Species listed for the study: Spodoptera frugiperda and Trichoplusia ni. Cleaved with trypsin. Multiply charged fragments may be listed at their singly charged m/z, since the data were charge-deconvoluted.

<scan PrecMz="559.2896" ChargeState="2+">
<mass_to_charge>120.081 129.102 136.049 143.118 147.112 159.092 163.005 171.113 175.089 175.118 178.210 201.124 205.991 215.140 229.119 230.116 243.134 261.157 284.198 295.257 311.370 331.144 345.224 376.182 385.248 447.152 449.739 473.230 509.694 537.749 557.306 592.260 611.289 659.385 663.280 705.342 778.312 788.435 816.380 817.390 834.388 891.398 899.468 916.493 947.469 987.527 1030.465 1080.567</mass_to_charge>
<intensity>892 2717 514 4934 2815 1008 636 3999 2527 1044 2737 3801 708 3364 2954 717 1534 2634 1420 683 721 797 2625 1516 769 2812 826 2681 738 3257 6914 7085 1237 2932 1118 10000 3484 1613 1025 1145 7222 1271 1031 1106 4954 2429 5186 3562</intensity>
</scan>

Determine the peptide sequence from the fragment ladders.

From precursor m/z 559.2896 and charge 2+, the neutral mass comes to 1116.565 Da.

y series, C-terminal residue first, counted from water plus a proton (19.018):
y1 147.112: +128.094 = K
y2 261.157: +114.045 = N
y3 376.182: +115.025 = D
y5 592.260: +216.078 = a gap, perhaps D + T, or E + S
y6 705.342: +113.082 = L/I
y7 834.388: +129.046 = E
y8 947.469: +113.081 = L/I
Delta mass, final y ion to intact peptide (MH+): 170.10 = a gap, perhaps A + V, or G + L/I

b series, read from the N-terminus, starting from a proton (1.007):
b2 171.113: +170.106 = a gap, perhaps A + V, or G + L/I
b3 284.198: +113.085 = L/I

Sequence with mass gaps: [170.106 Da]LEL[216.078 Da]DNK. Leu and Ile weigh the same, so both are written L.

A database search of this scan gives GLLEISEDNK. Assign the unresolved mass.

- GL: calculated 170.106, observed 170.106
- SE: calculated 216.075, observed 216.078
Total: 1116.566 Da calculated, 1116.565 Da from the precursor.

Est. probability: 0.99
Identified fragments: 705.342 (y(6)), 834.388 (y(7)), 592.260 (y(5)), 947.469 (y(8)), 143.118 (a(2)), 171.113 (b(2)), 147.112 (y(1)), 129.102 (y(1)-H2O), 261.157 (y(2)), 376.182 (y(3)), 284.198 (b(3)), 816.380 (y(7)-H2O)